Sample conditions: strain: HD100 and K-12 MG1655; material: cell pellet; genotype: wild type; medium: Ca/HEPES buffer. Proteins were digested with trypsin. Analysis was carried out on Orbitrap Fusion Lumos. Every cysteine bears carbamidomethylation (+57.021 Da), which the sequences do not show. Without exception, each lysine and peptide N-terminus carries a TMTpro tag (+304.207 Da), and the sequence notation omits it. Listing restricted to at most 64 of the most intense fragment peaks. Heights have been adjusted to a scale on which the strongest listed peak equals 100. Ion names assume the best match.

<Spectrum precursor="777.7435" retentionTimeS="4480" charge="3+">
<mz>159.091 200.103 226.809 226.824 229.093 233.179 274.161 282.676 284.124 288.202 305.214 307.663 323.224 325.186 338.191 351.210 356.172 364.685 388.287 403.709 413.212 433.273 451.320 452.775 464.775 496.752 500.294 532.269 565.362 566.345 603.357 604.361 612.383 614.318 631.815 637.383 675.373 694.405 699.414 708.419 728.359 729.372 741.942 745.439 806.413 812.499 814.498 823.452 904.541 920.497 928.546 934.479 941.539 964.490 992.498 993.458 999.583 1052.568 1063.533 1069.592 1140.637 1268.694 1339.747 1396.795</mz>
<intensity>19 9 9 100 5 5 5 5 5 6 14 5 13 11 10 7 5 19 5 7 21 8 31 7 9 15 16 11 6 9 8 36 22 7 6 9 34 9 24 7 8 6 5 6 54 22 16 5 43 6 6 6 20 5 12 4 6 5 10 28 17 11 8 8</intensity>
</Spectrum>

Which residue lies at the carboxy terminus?
Arginine, written R.

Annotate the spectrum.
y2 +IR at 288.20 | y5 +PQV at 612.38 | y6 +S at 699.41 | y7 +L at 812.50 | y8 +E at 941.54 | y9 +Q at 1069.59 | y10 +A at 1140.64 | y11 +Q at 1268.69 | b1 +Q at 433.27 | b3 +NQ at 675.37 | b4 +M at 806.41 | b5 +W at 992.50 | b6 +A at 1063.53 | y9-NH3 at 1052.57 | int. PQV at 325.19 | imm(W) at 159.09 | tag ion at 305.21

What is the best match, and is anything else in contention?
QNQMWAQAQELSPQVIR - confident, 99%
Looks chimeric with: EGLPINAQTSIPLENK (3+, m/z 778.12): y1 at 451.32 | y2 at 565.36 | b3 at 604.36 | y3 at 694.41 | b5 at 814.50 | y5 at 904.54 | b6 at 928.55 | b7 at 999.58